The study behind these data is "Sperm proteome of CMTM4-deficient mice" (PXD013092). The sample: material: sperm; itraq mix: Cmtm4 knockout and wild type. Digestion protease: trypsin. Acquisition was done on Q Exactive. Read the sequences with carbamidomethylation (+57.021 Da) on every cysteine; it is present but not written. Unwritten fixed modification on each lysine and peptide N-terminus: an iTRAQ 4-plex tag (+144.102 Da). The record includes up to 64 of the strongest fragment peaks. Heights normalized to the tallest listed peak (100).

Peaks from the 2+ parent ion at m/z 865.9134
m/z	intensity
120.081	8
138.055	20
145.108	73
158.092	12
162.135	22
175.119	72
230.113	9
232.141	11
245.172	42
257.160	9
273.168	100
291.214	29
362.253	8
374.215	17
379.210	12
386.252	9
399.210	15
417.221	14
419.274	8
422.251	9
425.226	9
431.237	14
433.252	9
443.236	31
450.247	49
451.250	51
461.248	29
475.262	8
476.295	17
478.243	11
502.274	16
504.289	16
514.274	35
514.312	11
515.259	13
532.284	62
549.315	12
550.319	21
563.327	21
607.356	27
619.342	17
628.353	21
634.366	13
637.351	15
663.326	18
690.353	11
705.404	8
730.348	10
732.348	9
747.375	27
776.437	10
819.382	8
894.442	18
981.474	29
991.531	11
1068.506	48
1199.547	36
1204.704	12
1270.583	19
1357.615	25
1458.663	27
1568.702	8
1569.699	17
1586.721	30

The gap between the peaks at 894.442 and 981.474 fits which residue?
Peak-to-peak difference 87.032; matches serine (S), residue mass 87.032.

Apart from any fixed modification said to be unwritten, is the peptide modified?
No, none to report.

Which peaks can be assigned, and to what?
imm(F) 120.08
tag ion 145.11
y(1)-NH3 158.09
y(1) 175.12
a(1) 245.17
y(2)-NH3 257.16
b(1) 273.17
b(2) 374.22
a(3) 433.25
b(3)-H2O 443.24
b(3) 461.25
y(5) 475.26
a(4) 504.29
b(4)-H2O 514.27
b(4)-NH3 515.26
b(4) 532.28
b(5) 663.33
y(8) 690.35
y(9)-NH3 730.35
b(6)-H2O 732.35
y(9) 747.38
b(7)-H2O 819.38
y(10) 894.44
y(11) 981.47
y(12) 1068.51
b(11) 1199.55
y(14) 1270.58
y(15) 1357.62
y(16) 1458.66

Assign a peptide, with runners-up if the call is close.
QTSAMSSFGGTGGGSVR [very high, 99%]

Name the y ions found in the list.
y1, y5, y8, y9, y10, y11, y12, y14, y15 and y16.

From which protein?
Keratin, type I cytoskeletal 19 (Krt19, P19001), residues 8 to 24.

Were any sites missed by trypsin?
Zero.

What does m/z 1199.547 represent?
The ion b(11) gives the peak at m/z 1199.547; it corresponds to the first 11 residues (QTSAMSSFGGT), charge 1+.